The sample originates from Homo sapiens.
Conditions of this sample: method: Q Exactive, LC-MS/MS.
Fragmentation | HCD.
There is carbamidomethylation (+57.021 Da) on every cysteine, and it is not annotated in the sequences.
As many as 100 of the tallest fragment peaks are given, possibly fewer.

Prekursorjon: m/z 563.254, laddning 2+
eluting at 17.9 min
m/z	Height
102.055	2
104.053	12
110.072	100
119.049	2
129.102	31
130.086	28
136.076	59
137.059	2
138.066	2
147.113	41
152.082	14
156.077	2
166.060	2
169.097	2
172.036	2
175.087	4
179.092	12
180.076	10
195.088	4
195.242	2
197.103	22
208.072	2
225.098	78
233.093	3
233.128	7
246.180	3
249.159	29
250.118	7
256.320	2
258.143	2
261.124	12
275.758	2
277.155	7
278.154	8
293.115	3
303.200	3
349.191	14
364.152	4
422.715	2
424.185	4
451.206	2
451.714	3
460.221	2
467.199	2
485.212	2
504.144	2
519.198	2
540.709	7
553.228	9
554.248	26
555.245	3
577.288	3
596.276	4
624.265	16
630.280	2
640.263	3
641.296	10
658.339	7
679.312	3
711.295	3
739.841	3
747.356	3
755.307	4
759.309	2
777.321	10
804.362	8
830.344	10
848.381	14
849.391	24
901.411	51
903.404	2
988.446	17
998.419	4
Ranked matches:
* HSPYYEAMK: 99%
Theoretical neutral mass: 1124.4961 Da; Explained intensity: 73%; Bond coverage: 7 of 8; Precursor neutral mass: 1124.493 Da; Order not shown by the fragments: Y5-E6
Annotated peaks: 147.11 y1, 278.15 y2, 349.19 y3, 641.30 y5, 804.36 y6, 901.41 y7, 451.21 y7++, 988.45 y8, 225.10 b2, 485.21 b4, 777.32 b6, 129.10 y1-H2O, 130.09 y1-NH3, 261.12 y2-NH3, 460.22 y4-H2O, 624.27 y5-NH3, 467.20 b4-H2O, 759.31 b6-H2O, 830.34 b7-H2O, 197.10 a2, 554.25 parent-H2O++, 293.12 int. YE, 364.15 int. YEA, 424.19 int. PYY, 553.23 int. PYYE, 755.31 int. PYYEAM, 102.06 imm(E), 104.05 imm(M), 110.07 imm(H), 136.08 imm(Y)